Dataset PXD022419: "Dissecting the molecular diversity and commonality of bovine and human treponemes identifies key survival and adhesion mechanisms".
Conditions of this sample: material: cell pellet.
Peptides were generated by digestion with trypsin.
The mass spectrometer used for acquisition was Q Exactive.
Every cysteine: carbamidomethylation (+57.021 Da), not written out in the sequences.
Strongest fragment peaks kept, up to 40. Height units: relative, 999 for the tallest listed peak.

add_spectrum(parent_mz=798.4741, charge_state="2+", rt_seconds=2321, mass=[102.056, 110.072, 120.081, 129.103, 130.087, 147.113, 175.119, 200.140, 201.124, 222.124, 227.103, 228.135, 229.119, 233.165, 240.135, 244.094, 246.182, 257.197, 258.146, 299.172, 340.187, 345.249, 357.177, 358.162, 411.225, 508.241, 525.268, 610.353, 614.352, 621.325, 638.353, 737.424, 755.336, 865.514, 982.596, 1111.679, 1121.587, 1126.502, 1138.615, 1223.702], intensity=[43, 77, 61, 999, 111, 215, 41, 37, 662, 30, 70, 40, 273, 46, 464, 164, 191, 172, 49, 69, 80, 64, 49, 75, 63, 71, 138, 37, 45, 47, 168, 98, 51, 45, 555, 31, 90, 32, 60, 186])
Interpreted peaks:
147.113 y1 +K
246.182 y2 +V
345.249 y3 +V
982.596 y9
229.119 b2 +DL
358.162 b3 +E
614.352 b5 +KK
1138.615 b10
129.103 y1-H2O
130.087 y1-NH3
1121.587 b10-NH3
201.124 a2
200.140 int(NI-CO)
227.103 int(PE)
228.135 int(NI)
240.135 int(EK-H2O)
257.197 int(KK)
258.146 int(EK)
299.172 int(LAN)
340.187 int(PEL)
411.225 int(PELA)
525.268 int(PELAN)
638.353 int(PELANI)
102.056 Imm-E
Sequences that fit:
1) DLEKKPELANIVVK (confident, 99%)
Mods: none
Mass error: +2.7 ppm
Bond coverage: 7 of 13
From protein: Acetate kinase (ackA, A0AA87TG05)
Neutral mass: 1594.934 Da